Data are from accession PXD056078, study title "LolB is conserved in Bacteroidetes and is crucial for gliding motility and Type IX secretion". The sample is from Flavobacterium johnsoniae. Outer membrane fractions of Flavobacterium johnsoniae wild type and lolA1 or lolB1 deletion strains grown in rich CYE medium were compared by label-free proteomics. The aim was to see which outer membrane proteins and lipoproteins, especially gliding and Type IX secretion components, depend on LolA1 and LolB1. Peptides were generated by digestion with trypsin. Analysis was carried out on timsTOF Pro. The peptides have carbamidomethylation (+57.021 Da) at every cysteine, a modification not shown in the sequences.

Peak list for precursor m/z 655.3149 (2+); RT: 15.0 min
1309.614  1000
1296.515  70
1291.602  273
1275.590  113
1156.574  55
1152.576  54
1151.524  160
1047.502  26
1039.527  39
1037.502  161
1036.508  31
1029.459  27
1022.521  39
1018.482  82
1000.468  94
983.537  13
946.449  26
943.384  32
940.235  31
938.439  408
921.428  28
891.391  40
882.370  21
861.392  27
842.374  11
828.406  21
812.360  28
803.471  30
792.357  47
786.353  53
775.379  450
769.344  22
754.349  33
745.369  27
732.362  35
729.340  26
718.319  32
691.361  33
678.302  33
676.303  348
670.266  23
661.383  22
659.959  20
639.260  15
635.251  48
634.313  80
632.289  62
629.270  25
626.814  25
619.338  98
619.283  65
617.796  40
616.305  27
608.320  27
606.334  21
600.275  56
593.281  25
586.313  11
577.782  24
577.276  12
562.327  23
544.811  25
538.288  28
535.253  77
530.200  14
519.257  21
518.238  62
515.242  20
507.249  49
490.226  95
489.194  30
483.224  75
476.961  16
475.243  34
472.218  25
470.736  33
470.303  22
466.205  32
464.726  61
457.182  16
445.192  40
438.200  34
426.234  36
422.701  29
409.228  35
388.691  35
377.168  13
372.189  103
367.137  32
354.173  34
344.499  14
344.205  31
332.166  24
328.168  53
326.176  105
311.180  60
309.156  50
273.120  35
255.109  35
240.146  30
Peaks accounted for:
ion	m/z
y5	619.283
y6	676.303
y7	775.379
y8	938.439
y9	1037.502
y9++	519.257
b3	273.120
b4	372.189
b5	535.253
b6	634.313
b8	828.406
b10	1000.468
y8-NH3	921.428
y11-H2O++	617.796
b3-H2O	255.109
b4-H2O	354.173
b6-H2O	616.305
precursor	1309.614
int. GHGD	367.137
Leading candidate: GTNVYVGHGDYK
How sure: 99%
Close rivals: none
Elemental formula: C58H84N16O19 | Calculated mass: 1308.6099 Da | Error: +4.1 ppm | Backbone bonds with an ion: 7 of 11 | Species: Flavobacterium johnsoniae | Residues whose order the peaks leave open: G1-N3, G9-D10, Y11-K12